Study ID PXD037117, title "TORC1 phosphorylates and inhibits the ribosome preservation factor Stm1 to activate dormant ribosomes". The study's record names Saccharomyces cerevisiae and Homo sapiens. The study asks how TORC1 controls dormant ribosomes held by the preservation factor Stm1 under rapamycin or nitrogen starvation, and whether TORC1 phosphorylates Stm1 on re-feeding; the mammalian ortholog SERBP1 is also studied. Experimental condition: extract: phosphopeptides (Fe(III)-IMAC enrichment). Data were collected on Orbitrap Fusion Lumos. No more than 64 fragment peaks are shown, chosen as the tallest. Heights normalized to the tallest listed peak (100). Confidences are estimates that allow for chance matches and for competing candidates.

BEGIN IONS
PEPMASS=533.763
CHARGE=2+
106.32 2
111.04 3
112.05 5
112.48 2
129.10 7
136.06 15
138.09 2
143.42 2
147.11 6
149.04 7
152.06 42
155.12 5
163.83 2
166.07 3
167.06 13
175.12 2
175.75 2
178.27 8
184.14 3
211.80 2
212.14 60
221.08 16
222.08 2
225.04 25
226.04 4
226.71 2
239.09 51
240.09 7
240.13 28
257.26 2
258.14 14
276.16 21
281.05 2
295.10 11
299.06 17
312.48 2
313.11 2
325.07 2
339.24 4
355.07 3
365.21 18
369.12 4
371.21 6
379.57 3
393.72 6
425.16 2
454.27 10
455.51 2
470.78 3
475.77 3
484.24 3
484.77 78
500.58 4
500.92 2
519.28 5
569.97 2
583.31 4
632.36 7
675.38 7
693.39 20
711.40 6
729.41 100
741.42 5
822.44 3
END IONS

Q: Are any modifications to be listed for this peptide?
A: Yes; phosphorylation on S2.

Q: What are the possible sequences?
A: GS[+79.9663]IPLKDEK
Probability correct: 99%

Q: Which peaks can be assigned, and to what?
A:
y1-H2O 129.10
y1 147.11
b3-H3PO4 240.13
y2-H2O 258.14
y2 276.16
internal PLK 339.24
y6(2+) 365.21
internal PLKD 454.27
p-H3PO4(2+) 484.77
y4 519.28
internal PLKDE 583.31
y5 632.36
b7-H3PO4 693.39
y6-H2O 711.40
y6 729.41
b8-H3PO4 822.44

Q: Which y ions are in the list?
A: y1, y2, y4, y5 and y6.

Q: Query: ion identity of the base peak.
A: You are looking at y6 at m/z 729.41, which corresponds to the last 6 residues (PLKDEK), charge 1+.

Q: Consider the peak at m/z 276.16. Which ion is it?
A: m/z 276.16 is y2: the last 2 residues (EK), charge 1+.